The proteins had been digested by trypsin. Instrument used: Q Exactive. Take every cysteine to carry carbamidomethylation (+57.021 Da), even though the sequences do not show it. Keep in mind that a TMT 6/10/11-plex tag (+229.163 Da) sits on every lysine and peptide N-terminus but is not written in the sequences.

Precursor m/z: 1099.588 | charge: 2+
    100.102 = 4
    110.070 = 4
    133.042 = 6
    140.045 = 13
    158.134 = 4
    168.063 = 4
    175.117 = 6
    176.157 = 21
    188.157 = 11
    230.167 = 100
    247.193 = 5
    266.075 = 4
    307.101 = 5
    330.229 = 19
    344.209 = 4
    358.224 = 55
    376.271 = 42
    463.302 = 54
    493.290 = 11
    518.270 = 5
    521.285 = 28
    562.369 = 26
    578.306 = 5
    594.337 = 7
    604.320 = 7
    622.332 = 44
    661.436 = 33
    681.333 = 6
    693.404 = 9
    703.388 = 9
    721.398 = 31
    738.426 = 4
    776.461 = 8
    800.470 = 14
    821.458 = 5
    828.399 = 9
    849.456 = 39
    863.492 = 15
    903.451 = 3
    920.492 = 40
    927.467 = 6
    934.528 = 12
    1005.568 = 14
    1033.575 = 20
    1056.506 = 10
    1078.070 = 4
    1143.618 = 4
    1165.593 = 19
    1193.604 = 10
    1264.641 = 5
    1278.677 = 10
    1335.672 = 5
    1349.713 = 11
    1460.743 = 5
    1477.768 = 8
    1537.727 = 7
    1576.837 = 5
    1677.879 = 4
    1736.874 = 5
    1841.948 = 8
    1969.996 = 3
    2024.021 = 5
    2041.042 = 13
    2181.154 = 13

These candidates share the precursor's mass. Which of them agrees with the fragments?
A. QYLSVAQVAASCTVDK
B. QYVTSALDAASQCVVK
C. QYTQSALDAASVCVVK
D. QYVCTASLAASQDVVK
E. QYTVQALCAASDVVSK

QYTVQALCAASDVVSK, listed as E. How many b and y ions match? 6 for A, 6 for B, 7 for C, 4 for D and 25 for E.

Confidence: secure, 99%
What each peak is: y1 376.271 | y2 463.302 | y3 562.369 | y4 661.436 | y5 776.461 | y6 863.492 | y7 934.528 | y8 1005.568 | y9 1165.593 | y10 1278.677 | y11 1349.713 | y12 1477.768 | y13 1576.837 | y14 1677.879 | b1 358.224 | b2 521.285 | b3 622.332 | b4 721.398 | b5 849.456 | b6 920.492 | b7 1033.575 | b8 1193.604 | b9 1264.641 | b10 1335.672 | b12 1537.727 | y12-17 1460.743 | b3-18 604.320 | b4-18 703.388 | a1 330.229 | a2 493.290 | a3 594.337 | a4 693.404 | a5 821.458 | C(cam) immonium 133.042 | cleaved tag 230.167